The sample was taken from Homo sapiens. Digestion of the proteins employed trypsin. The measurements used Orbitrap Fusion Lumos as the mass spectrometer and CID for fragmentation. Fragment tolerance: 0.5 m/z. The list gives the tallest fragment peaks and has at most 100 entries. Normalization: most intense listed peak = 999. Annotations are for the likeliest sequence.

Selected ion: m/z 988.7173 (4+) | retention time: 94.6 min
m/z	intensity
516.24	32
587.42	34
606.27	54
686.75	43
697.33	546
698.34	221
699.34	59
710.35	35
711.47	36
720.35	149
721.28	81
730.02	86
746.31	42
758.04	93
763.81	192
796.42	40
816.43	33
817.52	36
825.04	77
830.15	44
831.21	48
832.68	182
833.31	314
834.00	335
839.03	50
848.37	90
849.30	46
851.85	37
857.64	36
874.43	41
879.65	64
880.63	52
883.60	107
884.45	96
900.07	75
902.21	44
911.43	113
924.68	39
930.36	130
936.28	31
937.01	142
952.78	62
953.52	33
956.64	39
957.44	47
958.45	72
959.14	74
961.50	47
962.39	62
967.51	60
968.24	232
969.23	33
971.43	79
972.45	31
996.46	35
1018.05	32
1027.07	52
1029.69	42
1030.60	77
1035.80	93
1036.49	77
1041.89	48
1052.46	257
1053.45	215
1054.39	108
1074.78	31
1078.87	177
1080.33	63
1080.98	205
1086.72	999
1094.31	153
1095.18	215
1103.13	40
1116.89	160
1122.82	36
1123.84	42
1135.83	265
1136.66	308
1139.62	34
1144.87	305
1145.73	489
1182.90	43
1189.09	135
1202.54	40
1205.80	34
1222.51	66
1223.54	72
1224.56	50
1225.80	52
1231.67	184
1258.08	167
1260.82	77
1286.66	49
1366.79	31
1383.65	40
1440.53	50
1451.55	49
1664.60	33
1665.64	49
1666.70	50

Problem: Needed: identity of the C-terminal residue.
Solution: Arginine, i.e. R.

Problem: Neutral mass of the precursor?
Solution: 3950.840 Da, which is the difference m/z − 1.00728 multiplied by 4.

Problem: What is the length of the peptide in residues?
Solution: The peptide is 33 residues long.

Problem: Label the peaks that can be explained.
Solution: 606.27 y5 | 720.35 y6 | 848.37 y7 | 1052.46 y9 | 1222.51 y11 | 883.60 y16^2 | 697.33 b4 | 1094.31 b17^2 | 730.02 b17^3 | 1144.87 b18^2 | 763.81 b18^3 | 1035.80 b26^3 | 1135.83 b18-H2O^2 | 833.31 y15^2 or b6-H2O | 698.34 b4 13C | 721.28 y6 13C | 849.30 y7 13C | 1053.45 y9 13C

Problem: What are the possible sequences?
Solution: (+229.16)-HSQDPGTHVVSHFVNWETPQGC(+57.02)GLGFQNSEQSR (confidence 0.99)

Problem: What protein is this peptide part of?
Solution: Nucleolar protein 11 (NOL11, Q9H8H0), residues 347 to 379.

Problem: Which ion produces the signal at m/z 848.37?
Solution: You are looking at y7 at m/z 848.37, which corresponds to the last 7 residues (QNSEQSR), charge 1+.